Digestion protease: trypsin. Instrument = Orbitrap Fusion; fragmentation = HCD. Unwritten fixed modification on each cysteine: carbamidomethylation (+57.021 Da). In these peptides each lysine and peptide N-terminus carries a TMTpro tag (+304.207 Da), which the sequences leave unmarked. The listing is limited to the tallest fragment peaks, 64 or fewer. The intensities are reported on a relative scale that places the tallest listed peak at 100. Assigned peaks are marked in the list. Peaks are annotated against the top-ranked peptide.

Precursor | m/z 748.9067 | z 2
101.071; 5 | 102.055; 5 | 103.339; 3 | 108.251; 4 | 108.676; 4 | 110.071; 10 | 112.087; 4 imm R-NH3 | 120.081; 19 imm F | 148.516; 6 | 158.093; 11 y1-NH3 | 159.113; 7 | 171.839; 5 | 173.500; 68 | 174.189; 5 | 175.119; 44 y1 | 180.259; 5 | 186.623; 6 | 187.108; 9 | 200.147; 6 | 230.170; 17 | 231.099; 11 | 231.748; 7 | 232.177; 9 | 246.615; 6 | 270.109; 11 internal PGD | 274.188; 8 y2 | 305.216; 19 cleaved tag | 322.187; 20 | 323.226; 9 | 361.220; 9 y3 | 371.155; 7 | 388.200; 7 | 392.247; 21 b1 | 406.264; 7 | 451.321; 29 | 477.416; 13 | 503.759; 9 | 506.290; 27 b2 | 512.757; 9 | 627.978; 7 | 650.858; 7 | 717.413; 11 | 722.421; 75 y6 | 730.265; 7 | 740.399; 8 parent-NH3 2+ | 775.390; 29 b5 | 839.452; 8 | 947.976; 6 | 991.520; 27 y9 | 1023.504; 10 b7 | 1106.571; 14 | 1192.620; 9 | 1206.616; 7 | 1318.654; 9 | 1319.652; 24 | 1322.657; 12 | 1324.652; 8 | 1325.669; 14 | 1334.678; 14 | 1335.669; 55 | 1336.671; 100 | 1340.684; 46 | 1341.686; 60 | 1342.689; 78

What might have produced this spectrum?
SNPGDFTLSVR
Confidence: firm